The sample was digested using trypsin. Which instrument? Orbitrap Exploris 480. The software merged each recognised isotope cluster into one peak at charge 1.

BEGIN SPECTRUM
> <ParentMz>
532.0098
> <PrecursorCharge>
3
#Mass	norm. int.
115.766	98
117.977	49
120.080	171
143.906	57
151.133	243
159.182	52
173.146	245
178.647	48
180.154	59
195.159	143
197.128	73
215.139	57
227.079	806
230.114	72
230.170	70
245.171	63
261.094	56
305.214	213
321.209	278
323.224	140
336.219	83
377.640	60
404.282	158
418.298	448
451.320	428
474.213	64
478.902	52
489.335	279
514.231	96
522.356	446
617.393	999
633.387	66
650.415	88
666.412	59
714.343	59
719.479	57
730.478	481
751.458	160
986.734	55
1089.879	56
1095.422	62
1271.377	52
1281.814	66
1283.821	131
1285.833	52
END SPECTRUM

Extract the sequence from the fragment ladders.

A precursor at m/z 532.0098 with charge 3+ means a neutral mass of 1593.008 Da.

The y-ion series, read from the C-terminus, with a start of 19.018 (water plus a proton):
y1 451.320: +432.302 = K(+304.21)
y2 522.356: +71.036 = A
y3 650.415: +128.059 = Q
y4 751.458: +101.043 = T
Intact peptide (MH+) less the final y ion: 842.56 = a gap, not read here

b series, read from the N-terminus, starting from a proton (1.007):
b1 418.298: +417.291 = L/I with the terminal +304.21
b2 489.335: +71.037 = A
b3 617.393: +128.058 = Q
b4 730.478: +113.085 = L/I

The complement of y 751.458 lies 113.09 from b 730.478: L/I

The sequence assigned to this spectrum is [TMTpro]-LAQLITQAK[TMTpro], and its computed mass is 1593.011 Da. The mass differences alone cannot distinguish L from I.

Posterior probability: 99%
Matched peaks: {"internal IT-H2O": 197.128, "internal IT": 215.139, "internal TQ": 230.114, "intact tag": 305.214, "b1": 418.298, "y1": 451.320, "b2": 489.335, "y2": 522.356, "b3": 617.393, "y3-NH3": 633.387, "y3": 650.415, "b4": 730.478, "y4": 751.458}